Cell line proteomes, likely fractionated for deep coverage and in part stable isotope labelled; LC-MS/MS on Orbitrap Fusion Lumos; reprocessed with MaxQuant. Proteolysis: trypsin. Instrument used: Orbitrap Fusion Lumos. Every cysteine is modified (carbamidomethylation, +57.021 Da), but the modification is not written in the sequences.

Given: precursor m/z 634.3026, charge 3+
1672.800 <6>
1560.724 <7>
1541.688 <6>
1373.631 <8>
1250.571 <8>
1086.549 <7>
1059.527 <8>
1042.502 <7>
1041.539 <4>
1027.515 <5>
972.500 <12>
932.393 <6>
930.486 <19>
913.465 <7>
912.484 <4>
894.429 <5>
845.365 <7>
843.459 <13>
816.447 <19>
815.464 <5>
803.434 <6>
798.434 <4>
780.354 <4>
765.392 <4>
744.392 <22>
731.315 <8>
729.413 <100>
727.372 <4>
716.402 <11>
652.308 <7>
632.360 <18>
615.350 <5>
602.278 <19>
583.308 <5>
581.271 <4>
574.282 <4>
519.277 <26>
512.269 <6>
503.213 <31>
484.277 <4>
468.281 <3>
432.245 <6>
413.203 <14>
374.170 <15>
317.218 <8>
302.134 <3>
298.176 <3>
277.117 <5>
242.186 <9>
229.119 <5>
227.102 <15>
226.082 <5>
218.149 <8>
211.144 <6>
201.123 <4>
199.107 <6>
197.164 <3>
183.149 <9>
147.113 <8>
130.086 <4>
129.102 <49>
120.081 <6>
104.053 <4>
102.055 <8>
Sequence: MPLWCWSHSNGSALVR 90%
Molecular formula: C84H125N25O22S2
Theoretical neutral mass: 1899.8872 Da
Error: -0.7 ppm
Intensity explained: 7%
Cleavages seen: 6 of 15
Neutral mass: 1899.886 Da
Residues whose order the peaks leave open: M1-P2, C5-W6, S7-H8, N10-R16
Peak assignments: imm(M) = 104.05; y7+ = 716.40; y13++ = 780.35; y8+ = 803.43; y10+ = 1027.52; y12+ = 1373.63; y13-H2O+ = 1541.69; y14+ = 1672.80